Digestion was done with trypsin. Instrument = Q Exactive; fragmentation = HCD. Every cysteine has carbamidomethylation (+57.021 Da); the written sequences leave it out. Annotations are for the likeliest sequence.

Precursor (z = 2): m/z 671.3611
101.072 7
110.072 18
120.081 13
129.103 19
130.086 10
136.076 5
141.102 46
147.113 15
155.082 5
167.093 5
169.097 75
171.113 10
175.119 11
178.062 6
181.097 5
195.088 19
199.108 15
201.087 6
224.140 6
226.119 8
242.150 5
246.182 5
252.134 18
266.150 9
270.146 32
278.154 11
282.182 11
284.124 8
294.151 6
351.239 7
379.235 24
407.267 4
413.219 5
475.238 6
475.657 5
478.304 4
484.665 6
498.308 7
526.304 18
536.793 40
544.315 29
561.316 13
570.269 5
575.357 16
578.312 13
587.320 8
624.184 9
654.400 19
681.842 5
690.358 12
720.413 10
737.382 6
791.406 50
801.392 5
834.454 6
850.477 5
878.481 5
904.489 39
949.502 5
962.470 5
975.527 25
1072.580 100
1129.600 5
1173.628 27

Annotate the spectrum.
y1 = 175.12, y4 = 561.32, y5 = 690.36, y6 = 791.41, y7 = 904.49, y8 = 975.53, y9 = 1072.58, y9²⁺ = 536.79, y10 = 1173.63, y10²⁺ = 587.32, b2 = 169.10, b3 = 270.15, y10-H2O²⁺ = 578.31, b3-H2O = 252.13, a2 = 141.10, a3 = 242.15, internal PT-CO = 171.11, internal PT-H2O = 181.10, internal PT = 199.11, internal PAI = 282.18

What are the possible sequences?
APTPAITESWLR
How sure: almost certain
Other contenders: none close

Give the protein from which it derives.
1-phosphatidylinositol 4,5-bisphosphate phosphodiesterase gamma (PLCG2, A0A8V0XNI4, Gallus gallus), residues 189 to 200.